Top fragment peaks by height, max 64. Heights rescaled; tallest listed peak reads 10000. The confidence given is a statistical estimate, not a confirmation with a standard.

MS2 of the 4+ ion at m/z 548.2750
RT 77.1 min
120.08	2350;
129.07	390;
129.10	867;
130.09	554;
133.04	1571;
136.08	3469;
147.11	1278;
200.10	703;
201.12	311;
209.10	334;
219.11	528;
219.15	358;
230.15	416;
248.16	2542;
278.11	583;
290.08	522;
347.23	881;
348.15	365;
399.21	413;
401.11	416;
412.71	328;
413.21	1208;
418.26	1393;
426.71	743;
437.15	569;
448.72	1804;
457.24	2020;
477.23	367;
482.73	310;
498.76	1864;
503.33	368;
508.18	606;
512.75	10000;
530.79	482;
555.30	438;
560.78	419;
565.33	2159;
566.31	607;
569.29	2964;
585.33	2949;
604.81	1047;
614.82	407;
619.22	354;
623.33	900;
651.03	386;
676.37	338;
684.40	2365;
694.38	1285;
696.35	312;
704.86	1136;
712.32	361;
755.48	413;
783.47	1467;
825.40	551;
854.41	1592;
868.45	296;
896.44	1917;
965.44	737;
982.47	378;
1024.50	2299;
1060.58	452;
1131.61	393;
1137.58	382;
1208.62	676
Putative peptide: ATHDRMLAQLAQC[+57.0215]EFAVTK, probability 99%
Calculated monoisotopic mass: 2189.0721 Da | Error: -0.6 ppm | Protein match: THO complex subunit 7 homolog (LOC113505851, A0A7E5WUH8) | Location: 47-65 | Measured neutral mass: 2189.071 Da
Peaks accounted for: 512.75 b9++, 569.29 b10++, 248.16 y2+, 120.08 immonium F, 1024.50 b9+, 565.33 y5+, 896.44 b8+, 448.72 b8++, 854.41 y7+, 133.04 immonium C(cam), 418.26 y4+, 694.38 y6+, 147.11 y1+, 413.21 b7++, 604.81 b11++, 347.23 y3+, 129.10 y1-H2O+, 965.44 y8-NH3+, 200.10 internal AQ, 1208.62 b11+, 508.18 internal C[+57.0215]EFA, 437.15 internal C[+57.0215]EF, 130.09 y1-NH3+, 825.40 b7+, 219.11 internal FA, 290.08 internal C[+57.0215]E, 560.78 b10-NH3++, 230.15 y2-H2O+, 1137.58 b10+, 982.47 y8+, 348.15 internal EFA, 712.32 b6+, 676.37 y6-H2O+, 201.12 y4-NH3++, 482.73 y8-H2O++, 868.45 a8+

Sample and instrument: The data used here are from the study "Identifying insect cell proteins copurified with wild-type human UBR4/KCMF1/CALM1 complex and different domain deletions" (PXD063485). The specimen is from Trichoplusia ni. Human UBR4/KCMF1/CALM1 E4 ubiquitin ligase complexes (wild type and deletions of the KCMF1 ZZ-DZB domain, the UBR4 BS2 domain or the UBR4 UBL domain) were purified from insect cells. LC-MS identified insect proteins that copurify with the complexes, looking for proteins lost on domain deletion. Digests with three proteases were used to map the native N-termini of the copurified proteins. Each run is a combined search result covering several complex variants. Sample conditions: strain: High Five cells; material: purified recombinant human UBR4/KCMF1/CALM1 complex with copurified insect proteins; extract: HisTrap affinity and size-exclusion purification. Proteolysis: trypsin. Spectra from Orbitrap Exploris 480, fragmentation method HCD.